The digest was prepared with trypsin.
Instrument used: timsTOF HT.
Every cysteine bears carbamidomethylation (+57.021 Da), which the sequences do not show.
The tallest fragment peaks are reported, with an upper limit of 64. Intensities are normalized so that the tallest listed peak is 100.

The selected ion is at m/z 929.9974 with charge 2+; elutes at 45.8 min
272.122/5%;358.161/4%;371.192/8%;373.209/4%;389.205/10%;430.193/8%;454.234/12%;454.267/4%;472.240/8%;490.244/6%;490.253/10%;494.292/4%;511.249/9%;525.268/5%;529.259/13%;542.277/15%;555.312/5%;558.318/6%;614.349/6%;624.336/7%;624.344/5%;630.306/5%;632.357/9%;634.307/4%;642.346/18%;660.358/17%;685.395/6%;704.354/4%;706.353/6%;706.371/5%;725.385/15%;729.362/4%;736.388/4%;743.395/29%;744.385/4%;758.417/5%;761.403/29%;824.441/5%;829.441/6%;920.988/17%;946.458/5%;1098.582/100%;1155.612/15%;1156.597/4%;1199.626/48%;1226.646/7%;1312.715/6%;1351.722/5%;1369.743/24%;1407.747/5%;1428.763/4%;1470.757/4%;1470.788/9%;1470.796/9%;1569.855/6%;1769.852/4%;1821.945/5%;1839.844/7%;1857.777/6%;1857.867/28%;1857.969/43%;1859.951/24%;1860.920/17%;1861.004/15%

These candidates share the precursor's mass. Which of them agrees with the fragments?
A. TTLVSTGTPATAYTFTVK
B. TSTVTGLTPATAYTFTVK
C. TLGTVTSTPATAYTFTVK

TSTVTGLTPATAYTFTVK, listed as B. b and y ions that find a matching peak: 7 for A, 13 for B and 8 for C.

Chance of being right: 0.99
Marked peaks: {"y4": 494.292, "y6 +YT": 758.417, "y7 +A": 829.441, "y10 +PAT": 1098.582, "y11 +T": 1199.626, "y12 +L": 1312.715, "y13 +G": 1369.743, "y14 +T": 1470.788, "y15 +V": 1569.855, "b4": 389.205, "b5 +T": 490.253, "b7 +GL": 660.358, "b8 +T": 761.403, "y13-H2O": 1351.722, "b3-H2O": 272.122, "b4-H2O": 371.192, "b5-H2O": 472.240, "b6-H2O": 529.259, "b7-H2O": 642.346, "b8-H2O": 743.395, "prec-H2O^2": 920.988, "int(TGLT)": 373.209}